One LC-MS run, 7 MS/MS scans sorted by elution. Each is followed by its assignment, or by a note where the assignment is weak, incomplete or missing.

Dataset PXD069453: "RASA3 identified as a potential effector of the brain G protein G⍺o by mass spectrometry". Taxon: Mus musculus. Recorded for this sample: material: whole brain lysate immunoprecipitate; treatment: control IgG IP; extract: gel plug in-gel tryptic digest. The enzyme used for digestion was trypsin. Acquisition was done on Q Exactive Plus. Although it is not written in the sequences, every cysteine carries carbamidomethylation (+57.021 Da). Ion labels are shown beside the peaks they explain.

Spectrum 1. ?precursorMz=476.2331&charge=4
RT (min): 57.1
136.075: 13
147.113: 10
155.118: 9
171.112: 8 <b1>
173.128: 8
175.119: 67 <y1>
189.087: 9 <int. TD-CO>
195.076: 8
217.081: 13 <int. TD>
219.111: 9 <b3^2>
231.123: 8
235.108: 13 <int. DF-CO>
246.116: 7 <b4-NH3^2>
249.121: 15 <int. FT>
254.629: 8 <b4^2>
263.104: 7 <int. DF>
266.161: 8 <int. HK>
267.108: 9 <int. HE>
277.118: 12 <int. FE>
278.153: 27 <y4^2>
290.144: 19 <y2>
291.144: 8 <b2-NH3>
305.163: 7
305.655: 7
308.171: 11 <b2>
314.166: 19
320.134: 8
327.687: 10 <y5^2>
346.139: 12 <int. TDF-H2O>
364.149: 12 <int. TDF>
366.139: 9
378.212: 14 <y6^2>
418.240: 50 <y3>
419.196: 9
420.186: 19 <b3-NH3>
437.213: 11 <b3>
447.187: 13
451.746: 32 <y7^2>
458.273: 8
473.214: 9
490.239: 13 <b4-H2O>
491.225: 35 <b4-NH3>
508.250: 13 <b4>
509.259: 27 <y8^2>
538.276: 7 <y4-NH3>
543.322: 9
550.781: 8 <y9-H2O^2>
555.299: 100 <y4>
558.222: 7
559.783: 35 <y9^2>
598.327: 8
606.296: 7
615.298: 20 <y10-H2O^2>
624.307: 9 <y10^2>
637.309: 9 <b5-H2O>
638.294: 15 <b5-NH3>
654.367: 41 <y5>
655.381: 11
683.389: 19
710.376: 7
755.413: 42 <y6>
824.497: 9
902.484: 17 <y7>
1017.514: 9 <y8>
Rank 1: [Acetyl]-KHEAFETDFTVHKDR [good]
Mass error: -1.8 ppm; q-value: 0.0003; Protein's organism: Mus musculus

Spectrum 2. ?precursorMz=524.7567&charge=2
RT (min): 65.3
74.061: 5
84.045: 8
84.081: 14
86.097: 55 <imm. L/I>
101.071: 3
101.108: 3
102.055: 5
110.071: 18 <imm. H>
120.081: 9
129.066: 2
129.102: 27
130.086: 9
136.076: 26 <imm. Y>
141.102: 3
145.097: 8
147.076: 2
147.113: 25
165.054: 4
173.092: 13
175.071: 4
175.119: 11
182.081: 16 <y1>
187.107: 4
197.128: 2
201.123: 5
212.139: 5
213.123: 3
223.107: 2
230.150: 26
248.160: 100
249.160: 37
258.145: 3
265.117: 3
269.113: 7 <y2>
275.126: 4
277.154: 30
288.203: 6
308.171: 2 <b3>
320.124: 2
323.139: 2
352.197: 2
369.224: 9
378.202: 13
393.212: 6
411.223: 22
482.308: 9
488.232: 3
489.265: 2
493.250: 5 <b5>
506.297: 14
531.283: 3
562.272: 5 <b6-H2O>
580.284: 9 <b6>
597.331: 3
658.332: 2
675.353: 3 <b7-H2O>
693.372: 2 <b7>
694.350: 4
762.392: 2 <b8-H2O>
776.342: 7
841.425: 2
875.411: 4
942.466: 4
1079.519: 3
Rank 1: HGLANSISSY [good]
Mass error: +0.3 ppm; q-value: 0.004; Cleavage: one end was not made by the enzyme

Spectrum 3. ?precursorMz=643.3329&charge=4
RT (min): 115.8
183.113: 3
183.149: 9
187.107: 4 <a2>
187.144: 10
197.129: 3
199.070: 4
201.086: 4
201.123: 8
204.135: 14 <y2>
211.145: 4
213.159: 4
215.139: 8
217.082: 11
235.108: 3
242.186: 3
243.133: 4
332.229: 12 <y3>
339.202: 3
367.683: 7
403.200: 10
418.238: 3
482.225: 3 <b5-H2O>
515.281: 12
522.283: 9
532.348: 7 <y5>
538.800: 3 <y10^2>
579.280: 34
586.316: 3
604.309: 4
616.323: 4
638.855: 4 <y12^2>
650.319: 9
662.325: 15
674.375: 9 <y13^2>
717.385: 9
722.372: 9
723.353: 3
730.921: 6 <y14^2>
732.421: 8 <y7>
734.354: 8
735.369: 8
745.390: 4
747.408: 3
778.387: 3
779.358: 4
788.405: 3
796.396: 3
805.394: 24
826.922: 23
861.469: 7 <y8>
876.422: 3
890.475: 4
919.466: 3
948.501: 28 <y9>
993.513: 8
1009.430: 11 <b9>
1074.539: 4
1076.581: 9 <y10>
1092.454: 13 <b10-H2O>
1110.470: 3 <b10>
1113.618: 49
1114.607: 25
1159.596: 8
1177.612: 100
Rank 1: [Acetyl]-ATDGLHENETLASLKSEAESLKGK [speculative]

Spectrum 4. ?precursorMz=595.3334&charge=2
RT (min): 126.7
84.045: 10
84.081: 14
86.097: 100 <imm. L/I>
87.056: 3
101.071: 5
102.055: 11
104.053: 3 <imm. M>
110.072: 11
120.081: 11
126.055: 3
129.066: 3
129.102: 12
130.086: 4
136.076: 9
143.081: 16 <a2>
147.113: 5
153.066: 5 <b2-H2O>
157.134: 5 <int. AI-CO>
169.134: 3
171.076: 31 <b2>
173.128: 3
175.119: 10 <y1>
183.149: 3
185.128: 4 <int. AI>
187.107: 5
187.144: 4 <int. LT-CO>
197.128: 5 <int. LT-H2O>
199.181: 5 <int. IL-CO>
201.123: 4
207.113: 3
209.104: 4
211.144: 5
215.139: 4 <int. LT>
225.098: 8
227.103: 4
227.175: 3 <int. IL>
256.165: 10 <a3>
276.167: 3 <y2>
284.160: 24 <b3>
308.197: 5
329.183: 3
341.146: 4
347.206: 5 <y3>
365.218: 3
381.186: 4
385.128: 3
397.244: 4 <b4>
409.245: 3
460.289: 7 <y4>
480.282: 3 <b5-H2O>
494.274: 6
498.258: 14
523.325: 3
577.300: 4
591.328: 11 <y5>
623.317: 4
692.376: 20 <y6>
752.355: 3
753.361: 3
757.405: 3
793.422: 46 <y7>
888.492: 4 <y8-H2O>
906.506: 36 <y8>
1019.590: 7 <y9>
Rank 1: [Acetyl]-GAILTTMLATR [fair]

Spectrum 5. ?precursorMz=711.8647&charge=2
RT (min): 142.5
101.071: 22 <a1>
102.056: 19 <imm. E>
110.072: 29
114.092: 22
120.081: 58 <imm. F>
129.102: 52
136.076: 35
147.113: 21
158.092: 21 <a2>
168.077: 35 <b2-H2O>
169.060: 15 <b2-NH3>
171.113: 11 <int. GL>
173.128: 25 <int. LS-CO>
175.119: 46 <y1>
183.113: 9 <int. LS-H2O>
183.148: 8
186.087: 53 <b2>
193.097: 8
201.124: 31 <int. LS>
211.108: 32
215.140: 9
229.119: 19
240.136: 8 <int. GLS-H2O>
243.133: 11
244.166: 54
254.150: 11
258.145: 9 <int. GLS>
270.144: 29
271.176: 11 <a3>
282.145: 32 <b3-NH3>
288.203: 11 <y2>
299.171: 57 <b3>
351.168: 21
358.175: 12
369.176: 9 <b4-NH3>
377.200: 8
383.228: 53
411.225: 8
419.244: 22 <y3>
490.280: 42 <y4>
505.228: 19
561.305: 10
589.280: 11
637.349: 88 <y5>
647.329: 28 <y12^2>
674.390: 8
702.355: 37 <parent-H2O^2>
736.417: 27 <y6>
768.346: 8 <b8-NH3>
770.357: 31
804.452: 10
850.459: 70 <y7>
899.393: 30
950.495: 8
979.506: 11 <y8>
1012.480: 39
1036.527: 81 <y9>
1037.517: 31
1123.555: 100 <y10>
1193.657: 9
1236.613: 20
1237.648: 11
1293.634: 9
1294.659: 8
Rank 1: QGLSGENVFAMLR selected as M+1 [firm]
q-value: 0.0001; Protein's organism: Mus musculus

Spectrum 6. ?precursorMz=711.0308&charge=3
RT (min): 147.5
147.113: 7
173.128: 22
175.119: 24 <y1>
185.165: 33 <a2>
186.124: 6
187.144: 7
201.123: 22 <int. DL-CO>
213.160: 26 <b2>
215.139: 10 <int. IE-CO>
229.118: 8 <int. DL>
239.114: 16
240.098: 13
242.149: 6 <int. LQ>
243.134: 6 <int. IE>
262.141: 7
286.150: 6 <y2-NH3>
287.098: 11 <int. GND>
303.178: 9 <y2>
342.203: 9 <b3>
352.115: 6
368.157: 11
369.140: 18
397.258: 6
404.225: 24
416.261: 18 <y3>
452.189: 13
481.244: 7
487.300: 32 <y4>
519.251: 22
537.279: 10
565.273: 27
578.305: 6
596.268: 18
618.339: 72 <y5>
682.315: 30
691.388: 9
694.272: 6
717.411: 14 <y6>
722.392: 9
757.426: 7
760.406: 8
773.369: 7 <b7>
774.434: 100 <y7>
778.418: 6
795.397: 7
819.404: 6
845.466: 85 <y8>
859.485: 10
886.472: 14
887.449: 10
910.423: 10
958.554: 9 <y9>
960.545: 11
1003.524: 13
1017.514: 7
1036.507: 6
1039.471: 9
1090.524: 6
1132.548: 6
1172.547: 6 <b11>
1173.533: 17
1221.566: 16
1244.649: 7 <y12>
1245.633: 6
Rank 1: VIESTQDLGNDLAGVMALQR selected as M+1 [fair] / VIESTQDLGN[Deamidated]DLAGVMALQR [speculative]
Protein's organism: Mus musculus

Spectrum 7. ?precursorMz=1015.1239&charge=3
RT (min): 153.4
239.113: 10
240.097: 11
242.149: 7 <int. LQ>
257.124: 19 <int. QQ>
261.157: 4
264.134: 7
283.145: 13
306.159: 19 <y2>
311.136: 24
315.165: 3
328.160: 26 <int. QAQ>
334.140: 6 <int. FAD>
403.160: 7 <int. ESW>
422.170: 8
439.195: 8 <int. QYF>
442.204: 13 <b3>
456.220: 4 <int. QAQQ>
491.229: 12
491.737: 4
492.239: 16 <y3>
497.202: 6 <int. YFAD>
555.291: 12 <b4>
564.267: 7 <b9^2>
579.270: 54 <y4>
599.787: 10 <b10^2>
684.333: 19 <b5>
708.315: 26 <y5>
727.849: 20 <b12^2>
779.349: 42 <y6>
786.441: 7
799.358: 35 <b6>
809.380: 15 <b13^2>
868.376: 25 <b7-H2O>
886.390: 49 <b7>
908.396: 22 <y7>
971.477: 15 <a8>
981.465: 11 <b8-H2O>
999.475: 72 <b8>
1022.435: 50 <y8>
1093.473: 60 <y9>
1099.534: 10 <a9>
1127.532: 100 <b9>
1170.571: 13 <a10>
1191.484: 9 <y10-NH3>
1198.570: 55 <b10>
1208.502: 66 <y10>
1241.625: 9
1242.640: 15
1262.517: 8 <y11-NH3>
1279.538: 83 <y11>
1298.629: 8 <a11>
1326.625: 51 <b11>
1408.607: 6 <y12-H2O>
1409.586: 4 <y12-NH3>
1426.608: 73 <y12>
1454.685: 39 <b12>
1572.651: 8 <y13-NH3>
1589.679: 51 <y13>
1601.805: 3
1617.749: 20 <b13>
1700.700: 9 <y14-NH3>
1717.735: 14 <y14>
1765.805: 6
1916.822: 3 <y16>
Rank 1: [Acetyl]-RQDLEDSLQAQQYFADANEAESWMR [fair]